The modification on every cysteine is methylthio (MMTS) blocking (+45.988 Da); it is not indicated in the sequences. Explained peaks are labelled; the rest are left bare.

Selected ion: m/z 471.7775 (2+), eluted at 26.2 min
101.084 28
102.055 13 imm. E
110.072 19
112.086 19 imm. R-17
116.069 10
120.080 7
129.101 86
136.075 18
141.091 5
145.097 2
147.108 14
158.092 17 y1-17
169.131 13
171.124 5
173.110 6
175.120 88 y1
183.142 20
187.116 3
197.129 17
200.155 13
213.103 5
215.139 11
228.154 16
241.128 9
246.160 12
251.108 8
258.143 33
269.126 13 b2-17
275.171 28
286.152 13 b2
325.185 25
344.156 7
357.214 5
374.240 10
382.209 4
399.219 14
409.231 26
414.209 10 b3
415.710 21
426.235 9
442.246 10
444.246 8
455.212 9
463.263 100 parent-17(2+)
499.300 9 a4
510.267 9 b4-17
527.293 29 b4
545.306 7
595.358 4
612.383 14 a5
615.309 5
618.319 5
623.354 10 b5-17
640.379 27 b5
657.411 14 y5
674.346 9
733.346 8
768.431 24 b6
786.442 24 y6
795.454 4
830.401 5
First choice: REQLLQR - 0.98
Chemical formula: C39H71N15O12 | Precursor mass error: -0.2 ppm | Explained intensity: 43% | Bond coverage: 6 of 6 | Observed mass: 941.540 Da | Termini: one end was not made by the enzyme | Residues the ladder does not order: none

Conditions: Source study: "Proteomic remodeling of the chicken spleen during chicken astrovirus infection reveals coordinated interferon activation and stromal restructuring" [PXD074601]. The sample analysed here came from Gallus gallus. Sample details: strain: specific-pathogen-free White Leghorn; material: spleen; time: 4 days post-infection. Digestion protease: trypsin. Source instrument: Q Exactive.